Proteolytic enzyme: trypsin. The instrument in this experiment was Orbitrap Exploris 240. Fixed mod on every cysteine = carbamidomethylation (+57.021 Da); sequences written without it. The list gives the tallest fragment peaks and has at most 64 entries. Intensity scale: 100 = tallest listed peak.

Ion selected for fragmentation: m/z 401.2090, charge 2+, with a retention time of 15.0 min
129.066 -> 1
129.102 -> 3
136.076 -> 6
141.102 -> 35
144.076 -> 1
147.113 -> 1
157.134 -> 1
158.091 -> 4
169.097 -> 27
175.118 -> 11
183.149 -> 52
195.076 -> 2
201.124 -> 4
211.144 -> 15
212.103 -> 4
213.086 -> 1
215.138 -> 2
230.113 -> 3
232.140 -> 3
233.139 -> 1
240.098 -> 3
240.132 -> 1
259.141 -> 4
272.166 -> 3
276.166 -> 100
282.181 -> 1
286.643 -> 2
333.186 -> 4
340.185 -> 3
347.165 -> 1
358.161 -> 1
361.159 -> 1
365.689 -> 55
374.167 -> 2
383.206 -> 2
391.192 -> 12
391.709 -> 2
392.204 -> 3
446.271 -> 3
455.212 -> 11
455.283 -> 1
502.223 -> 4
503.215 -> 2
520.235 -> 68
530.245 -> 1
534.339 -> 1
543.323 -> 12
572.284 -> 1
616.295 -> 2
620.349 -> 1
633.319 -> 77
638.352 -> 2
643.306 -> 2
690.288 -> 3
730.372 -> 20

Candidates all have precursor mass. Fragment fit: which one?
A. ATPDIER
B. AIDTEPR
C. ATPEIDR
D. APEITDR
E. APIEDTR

Answer: E

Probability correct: 0.99
Ions assigned: 175.12 is y(1); 276.17 is y(2); 391.19 is y(3); 520.24 is y(4); 633.32 is y(5); 730.37 is y(6); 365.69 is y(6) 2+; 169.10 is b(2); 282.18 is b(3); 158.09 is y(1)-NH3; 259.14 is y(2)-NH3; 374.17 is y(3)-NH3; 502.22 is y(4)-H2O; 616.30 is y(5)-NH3; 141.10 is a(2); 392.20 is precursor-H2O 2+; 183.15 is int(PI-CO); 211.14 is int(PI); 340.19 is int(PIE); 358.16 is int(IED); 455.21 is int(PIED)